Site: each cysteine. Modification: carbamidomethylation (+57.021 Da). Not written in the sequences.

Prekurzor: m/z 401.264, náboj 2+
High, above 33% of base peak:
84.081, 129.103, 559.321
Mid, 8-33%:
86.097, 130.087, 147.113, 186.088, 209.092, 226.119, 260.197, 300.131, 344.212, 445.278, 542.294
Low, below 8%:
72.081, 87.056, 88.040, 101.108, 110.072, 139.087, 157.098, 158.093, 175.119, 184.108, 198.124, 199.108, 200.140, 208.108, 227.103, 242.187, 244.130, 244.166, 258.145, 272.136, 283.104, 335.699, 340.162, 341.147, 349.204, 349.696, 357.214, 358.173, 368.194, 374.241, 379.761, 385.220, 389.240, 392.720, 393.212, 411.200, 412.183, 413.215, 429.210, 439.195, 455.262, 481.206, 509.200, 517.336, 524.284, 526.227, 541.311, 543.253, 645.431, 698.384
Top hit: KN(deam)IGKIK, secure, 99%
Molecular formula: C36H68N10O10; Bond coverage: 4 of 6
Annotation: 84.08 immonium K-NH3, 86.10 immonium L/I, 101.11 a1, 129.10 y1-H2O, 130.09 y1-NH3, 147.11 y1, 199.11 b4-NH3^2, 226.12 b2-H2O, 227.10 b2-NH3, 242.19 y2-H2O, 244.13 b2, 260.20 y2, 357.21 b3

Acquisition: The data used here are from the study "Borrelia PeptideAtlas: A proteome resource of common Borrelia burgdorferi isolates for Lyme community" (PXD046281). The sample analysed here came from Borreliella burgdorferi. Experimental condition: run type: fraction series; strain: B31-5A4; extract: total proteome, high pH reversed-phase fractionation; fraction: fraction 3.